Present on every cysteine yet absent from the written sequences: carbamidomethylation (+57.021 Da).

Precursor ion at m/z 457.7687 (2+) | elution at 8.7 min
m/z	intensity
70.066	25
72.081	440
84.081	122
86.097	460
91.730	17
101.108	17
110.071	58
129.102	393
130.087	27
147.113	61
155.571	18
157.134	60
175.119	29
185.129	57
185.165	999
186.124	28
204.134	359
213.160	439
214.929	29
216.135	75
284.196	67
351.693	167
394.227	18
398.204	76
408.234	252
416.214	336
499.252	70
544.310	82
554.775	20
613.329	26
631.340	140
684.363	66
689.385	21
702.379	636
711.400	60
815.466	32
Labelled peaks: 185.165 = a(2)+, 702.379 = y(7)+, 86.097 = immonium L/I, 72.081 = immonium V, 213.160 = b(2)+, 129.102 = y(1)-H2O+, 204.134 = y(2)+, 416.214 = y(4)+, 408.234 = y(8)++, 351.693 = y(7)++, 631.340 = y(6)+, 84.081 = immonium K-NH3, 544.310 = y(5)+, 398.204 = y(4)-H2O+, 216.135 = int(SK), 284.196 = b(3)+, 684.363 = y(7)-H2O+, 147.113 = y(1)+, 157.134 = int(LA-CO), 711.400 = b(7)+, 185.129 = int(LA), 815.466 = y(8)+, 186.124 = y(2)-H2O+, 130.087 = y(1)-NH3+, 613.329 = y(6)-H2O+, 70.066 = immonium P, 101.108 = immonium K
Interpretation: VLASKPDGK (confidence 99%)
Modified residues: none
Mass error: -0.5 ppm
Explained intensity: 95%
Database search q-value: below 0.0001
From protein: Uncharacterized protein (100123908, A0A7M7QZR4)
Protein positions: 177-185
Order not fixed by the main ion series: P6-D7

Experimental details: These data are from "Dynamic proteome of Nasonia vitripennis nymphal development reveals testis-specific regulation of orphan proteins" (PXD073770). The biological source of the sample is Nasonia vitripennis. Digestion enzyme: trypsin. The experiment used Q Exactive HF as its mass spectrometer.